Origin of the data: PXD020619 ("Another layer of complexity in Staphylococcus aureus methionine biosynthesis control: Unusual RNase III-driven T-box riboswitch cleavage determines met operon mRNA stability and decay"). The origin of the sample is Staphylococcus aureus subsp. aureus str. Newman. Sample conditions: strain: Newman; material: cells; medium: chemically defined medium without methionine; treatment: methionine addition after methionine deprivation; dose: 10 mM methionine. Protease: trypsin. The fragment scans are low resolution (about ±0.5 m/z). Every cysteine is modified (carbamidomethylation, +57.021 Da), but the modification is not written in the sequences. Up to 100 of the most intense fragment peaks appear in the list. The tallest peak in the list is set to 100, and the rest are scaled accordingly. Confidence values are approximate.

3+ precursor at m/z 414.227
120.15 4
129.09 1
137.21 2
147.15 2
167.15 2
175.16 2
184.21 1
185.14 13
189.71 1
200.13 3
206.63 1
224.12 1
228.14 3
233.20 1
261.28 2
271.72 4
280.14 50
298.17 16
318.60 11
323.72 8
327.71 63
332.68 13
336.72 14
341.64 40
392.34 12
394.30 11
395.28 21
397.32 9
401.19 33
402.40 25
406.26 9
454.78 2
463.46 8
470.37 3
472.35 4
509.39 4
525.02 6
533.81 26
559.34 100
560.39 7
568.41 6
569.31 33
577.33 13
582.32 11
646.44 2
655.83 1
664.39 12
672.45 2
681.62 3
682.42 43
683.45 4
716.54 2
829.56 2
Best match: SSK(+8.01)EELFNLR(+10.01)
Conf.: 0.99
Molecular formula: C41[13C]12H87N9[15N]6O18; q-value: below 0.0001; Protein match: Large ribosomal subunit protein uL29 (rpmC, P66172); Protein positions: 20-29; Precursor neutral mass: 1239.659 Da; Order not fixed by the main ion series: K3-E4
Peak identities: 120.15 = F immonium | 167.15 = y1-H2O | 185.14 = y1 | 280.14 = y4^2+ or y2-H2O | 298.17 = y2 | 332.68 = b6-H2O^2+ | 336.72 = y5^2+ | 341.64 = b6^2+ | 392.34 = y6-H2O^2+ | 394.30 = y3-H2O | 395.28 = y3-NH3 | 401.19 = y6^2+ | 406.26 = b7-H2O^2+ | 463.46 = b8-H2O^2+ | 472.35 = b8^2+ | 533.81 = y8^2+ | 559.34 = y4 | 560.39 = y4 13C | 568.41 = y9-H2O^2+ | 569.31 = b5 | 577.33 = y9^2+ | 664.39 = b6-H2O | 672.45 = y5 | 682.42 = b6 | 683.45 = b6 13C | 829.56 = b7